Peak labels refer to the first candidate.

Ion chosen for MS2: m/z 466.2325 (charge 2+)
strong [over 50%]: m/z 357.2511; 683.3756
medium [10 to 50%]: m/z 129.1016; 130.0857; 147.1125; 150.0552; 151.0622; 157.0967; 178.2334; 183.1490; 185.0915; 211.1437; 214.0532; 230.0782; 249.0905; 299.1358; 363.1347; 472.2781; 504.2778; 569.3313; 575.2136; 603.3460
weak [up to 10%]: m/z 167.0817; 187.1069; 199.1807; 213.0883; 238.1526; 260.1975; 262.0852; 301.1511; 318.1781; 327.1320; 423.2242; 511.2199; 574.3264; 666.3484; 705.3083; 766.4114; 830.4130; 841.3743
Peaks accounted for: 357.2511 (y3), 683.3756 (y6), 569.3313 (y5), 249.0905 (b2), 147.1125 (y1), 183.1490 (int. PI-CO), 130.0857 (y1-NH3), 185.0915 (b2-CH4SO), 129.1016 (y1-H2O), 472.2781 (y4), 363.1347 (b3), 211.1437 (int. PI), 299.1358 (b3-CH4SO), 575.2136 (b5), 830.4130 (y7), 666.3484 (y6-NH3), 260.1975 (y2), 766.4114 (y7-CH4SO), 511.2199 (b5-CH4SO), 423.2242 (int. PDPI), 327.1320 (int. NPD), 262.0852 (int. M[+15.9949]N), 213.0883 (int. PD)
Best match: TM[+15.9949]NPDPIK
Confidence: 0.99
Modifications: oxidation on M2 | Calculated monoisotopic mass: 930.4481 Da | Precursor error: +2.6 ppm | Backbone bonds with an ion: 7 of 7 | Order taken from the database: none

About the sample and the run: Sample: Pyropia haitanensis. Freeze-dried thalli lysed in SDT buffer, acetone-precipitated, trypsin-digested, desalted; peptides fractionated and analysed by nano-LC (Easy-nLC 1200, PepMap C18) MS/MS on an Orbitrap Fusion Lumos; label-free quantification. Recorded for this sample: material: thalli; treatment: desiccation to 5% relative water content. The digest was prepared with trypsin. The instrument was Orbitrap Fusion Lumos, and the fragmentation method was HCD.